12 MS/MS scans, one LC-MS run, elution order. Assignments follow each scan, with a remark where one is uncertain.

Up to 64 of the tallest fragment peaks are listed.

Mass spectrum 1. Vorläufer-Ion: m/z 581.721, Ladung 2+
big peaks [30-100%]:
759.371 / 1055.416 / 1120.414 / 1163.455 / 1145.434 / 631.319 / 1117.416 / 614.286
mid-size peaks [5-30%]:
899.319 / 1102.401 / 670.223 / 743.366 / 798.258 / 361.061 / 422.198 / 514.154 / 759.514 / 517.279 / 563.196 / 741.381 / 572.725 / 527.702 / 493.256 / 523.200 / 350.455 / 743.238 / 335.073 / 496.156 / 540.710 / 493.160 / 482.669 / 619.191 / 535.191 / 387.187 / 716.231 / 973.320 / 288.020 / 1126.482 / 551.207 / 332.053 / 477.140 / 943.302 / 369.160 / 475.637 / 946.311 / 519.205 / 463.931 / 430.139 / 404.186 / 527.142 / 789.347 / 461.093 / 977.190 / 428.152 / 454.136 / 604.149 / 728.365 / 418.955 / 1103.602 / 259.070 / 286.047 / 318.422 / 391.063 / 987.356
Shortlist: no reliable match

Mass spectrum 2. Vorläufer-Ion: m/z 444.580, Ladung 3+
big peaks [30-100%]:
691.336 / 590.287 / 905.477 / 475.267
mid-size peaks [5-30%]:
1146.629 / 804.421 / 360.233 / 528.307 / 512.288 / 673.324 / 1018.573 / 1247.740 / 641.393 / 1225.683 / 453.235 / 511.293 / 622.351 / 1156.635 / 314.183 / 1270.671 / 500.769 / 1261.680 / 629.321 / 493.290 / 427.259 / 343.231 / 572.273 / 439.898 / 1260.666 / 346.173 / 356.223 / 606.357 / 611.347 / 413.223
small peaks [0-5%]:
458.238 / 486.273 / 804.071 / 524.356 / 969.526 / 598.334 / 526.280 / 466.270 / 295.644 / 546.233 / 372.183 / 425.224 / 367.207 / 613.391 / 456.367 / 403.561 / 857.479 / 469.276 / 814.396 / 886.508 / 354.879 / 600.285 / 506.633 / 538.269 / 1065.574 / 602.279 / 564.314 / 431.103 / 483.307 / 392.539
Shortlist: no reliable match

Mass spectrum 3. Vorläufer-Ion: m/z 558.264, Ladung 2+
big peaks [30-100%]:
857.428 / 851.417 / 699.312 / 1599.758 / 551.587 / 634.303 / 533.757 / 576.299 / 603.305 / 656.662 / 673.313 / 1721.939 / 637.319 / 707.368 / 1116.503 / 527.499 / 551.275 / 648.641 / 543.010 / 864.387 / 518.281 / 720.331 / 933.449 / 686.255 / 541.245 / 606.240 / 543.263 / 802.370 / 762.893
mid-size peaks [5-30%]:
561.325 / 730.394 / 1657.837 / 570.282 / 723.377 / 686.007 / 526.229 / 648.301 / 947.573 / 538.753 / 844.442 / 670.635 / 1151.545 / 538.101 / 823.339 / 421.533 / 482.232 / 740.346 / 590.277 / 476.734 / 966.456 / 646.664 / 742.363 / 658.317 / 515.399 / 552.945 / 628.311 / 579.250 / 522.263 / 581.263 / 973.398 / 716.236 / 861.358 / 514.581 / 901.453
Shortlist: unassigned

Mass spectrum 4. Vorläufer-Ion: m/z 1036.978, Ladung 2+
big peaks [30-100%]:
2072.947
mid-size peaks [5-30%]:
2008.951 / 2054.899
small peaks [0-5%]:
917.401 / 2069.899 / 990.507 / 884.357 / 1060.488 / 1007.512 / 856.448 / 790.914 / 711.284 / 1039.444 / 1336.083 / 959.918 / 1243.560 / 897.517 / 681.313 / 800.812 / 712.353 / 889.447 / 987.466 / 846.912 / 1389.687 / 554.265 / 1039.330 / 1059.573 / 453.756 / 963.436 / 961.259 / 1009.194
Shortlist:
#1 KINEELESQYQQSM(ox)DSK	0.60
#2 something unlisted	0.40
Identified fragments:
  711.284 y6
  856.448 b7
  2072.947 parent

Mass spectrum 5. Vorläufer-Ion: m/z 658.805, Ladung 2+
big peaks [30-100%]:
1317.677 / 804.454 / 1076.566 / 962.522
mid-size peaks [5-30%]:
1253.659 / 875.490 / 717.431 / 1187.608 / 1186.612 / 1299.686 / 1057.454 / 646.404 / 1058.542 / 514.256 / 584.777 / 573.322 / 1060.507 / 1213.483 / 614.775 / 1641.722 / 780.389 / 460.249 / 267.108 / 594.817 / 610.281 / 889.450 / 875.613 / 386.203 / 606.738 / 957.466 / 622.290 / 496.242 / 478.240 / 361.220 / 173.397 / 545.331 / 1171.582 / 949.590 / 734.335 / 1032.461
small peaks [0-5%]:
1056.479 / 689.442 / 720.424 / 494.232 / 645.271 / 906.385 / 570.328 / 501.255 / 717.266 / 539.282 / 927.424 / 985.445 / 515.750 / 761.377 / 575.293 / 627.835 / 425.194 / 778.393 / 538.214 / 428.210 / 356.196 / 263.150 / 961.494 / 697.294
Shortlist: none found

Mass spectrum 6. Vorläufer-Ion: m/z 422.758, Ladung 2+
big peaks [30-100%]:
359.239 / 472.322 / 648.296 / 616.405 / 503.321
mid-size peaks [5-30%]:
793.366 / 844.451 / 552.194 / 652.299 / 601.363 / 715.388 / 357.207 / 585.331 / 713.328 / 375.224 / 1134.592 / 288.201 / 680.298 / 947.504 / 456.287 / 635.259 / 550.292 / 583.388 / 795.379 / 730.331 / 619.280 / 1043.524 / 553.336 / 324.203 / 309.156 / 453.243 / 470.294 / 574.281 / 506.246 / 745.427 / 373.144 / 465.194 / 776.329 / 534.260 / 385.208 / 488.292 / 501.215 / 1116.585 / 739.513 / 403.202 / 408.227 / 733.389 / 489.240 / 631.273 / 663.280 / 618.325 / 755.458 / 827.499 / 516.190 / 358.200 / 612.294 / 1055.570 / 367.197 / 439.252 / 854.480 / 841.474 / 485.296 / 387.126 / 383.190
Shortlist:
#1 DLIKDLK	0.60
#2 something unlisted	0.40
Identified fragments:
  357.207 y3-18
  358.200 y3-17
  375.224 y3
  470.294 b4
  503.321 y4
  585.331 b5
  616.405 y5

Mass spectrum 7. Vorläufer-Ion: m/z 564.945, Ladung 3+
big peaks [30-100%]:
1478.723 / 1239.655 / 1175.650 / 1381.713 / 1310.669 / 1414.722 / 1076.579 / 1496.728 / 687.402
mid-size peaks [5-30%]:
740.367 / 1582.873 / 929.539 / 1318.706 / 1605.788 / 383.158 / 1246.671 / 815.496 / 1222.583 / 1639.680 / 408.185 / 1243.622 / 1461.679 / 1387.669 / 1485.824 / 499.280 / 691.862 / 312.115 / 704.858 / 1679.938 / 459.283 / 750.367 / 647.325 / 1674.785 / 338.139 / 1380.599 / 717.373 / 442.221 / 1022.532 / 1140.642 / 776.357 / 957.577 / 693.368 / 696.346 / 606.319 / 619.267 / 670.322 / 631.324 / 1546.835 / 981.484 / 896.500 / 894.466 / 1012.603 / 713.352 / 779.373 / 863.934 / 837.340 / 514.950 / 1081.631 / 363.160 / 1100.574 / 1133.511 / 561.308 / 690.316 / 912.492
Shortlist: no reliable match

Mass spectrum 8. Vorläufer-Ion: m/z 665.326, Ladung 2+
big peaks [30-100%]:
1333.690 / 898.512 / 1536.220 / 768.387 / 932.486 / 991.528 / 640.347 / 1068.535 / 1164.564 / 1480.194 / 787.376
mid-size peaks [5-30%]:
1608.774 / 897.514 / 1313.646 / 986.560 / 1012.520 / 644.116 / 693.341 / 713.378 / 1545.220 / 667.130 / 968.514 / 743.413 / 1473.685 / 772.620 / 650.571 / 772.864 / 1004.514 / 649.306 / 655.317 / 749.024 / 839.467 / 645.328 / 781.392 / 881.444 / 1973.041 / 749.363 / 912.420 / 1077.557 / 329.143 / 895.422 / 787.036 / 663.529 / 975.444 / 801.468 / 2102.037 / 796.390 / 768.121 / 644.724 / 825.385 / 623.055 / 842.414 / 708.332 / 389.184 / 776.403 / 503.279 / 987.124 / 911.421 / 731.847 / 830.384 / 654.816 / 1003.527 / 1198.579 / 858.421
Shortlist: unidentified

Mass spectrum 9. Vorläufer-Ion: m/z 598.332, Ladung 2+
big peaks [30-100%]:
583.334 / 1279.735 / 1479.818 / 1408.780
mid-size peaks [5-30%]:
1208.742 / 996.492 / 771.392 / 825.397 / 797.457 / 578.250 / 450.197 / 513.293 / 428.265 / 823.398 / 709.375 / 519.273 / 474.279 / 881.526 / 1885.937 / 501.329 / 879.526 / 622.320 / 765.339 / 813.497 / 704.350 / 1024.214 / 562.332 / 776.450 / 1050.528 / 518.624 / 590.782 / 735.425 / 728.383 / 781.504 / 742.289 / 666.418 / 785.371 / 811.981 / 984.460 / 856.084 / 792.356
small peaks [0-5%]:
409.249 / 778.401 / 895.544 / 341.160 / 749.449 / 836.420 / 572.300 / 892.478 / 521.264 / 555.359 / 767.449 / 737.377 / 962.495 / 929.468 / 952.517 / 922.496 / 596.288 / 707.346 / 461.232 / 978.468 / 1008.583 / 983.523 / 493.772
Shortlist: not identified

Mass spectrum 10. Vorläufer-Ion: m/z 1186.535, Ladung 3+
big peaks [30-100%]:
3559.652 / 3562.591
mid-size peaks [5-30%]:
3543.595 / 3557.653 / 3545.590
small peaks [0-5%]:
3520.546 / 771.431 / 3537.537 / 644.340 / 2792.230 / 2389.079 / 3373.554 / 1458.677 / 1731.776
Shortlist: unknown

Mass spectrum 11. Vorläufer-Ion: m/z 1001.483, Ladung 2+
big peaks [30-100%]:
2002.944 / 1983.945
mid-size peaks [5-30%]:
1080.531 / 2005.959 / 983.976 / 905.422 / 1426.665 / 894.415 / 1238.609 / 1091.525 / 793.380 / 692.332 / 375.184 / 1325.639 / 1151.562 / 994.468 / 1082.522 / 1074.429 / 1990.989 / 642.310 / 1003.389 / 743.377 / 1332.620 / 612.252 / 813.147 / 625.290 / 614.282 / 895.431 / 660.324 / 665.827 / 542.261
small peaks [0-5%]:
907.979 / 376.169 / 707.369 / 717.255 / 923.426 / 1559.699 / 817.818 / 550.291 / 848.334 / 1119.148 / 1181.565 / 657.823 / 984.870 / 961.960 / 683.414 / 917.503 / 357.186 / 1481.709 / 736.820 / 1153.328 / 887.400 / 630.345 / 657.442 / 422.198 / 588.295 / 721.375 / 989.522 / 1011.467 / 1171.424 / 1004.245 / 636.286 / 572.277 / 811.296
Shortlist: none found

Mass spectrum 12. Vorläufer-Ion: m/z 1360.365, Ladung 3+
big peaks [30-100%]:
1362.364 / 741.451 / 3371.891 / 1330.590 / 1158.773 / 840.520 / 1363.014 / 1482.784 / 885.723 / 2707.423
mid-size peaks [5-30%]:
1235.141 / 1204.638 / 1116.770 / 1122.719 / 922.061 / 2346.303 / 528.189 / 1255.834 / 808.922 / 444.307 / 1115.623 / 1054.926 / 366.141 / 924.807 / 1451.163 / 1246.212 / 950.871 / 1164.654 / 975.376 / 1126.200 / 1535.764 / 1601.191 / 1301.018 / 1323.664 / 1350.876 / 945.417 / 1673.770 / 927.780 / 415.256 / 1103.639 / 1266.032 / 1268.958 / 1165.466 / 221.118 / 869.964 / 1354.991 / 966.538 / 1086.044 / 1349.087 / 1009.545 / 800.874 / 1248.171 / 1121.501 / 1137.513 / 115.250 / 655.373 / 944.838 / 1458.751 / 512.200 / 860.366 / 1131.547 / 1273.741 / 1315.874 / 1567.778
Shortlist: none found

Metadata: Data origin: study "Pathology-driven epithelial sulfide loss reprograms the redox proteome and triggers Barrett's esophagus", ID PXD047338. Taxon: Homo sapiens. The study examines protein persulfidation and total proteome changes in esophageal epithelium across healthy squamous, reflux-exposed (GERD) and metaplastic (Barrett's esophagus) tissue from patients. Experimental models altering hydrogen sulfide levels are also used. Proteins were cut into peptides with trypsin. Spectrometer: timsTOF Pro 2.